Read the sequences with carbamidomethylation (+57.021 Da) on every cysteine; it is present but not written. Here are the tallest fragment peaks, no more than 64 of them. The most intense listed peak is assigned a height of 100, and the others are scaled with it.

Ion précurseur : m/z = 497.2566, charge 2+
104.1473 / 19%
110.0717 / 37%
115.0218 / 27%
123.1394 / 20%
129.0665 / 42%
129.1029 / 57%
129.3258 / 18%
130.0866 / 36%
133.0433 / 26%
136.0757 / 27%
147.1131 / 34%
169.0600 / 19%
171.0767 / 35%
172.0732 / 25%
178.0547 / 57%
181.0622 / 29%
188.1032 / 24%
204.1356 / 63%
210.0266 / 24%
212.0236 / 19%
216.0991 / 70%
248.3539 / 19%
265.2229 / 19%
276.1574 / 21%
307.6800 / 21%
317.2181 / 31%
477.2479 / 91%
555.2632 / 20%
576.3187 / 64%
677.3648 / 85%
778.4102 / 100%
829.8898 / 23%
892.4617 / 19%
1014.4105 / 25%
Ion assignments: 147.1131 y1 +K, 204.1356 y2 +G, 317.2181 y3 +L, 477.2479 y4 +C, 576.3187 y5 +V, 677.3648 y6 +T, 778.4102 y7 +T, 892.4617 y8 +N, 216.0991 b2 +TN, 129.1029 y1-H2O, 130.0866 y1-NH3, 188.1032 a2, 133.0433 immonium C(cam)
Call: TNTTVCLGK
Confidence: 0.99
Close rivals: n/a
Chemical formula: C40H72N12O15S | Observed mass: 992.499 Da | Stretches of unproven order: none

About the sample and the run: The sample was digested using trypsin. Measured on Q Exactive (HCD).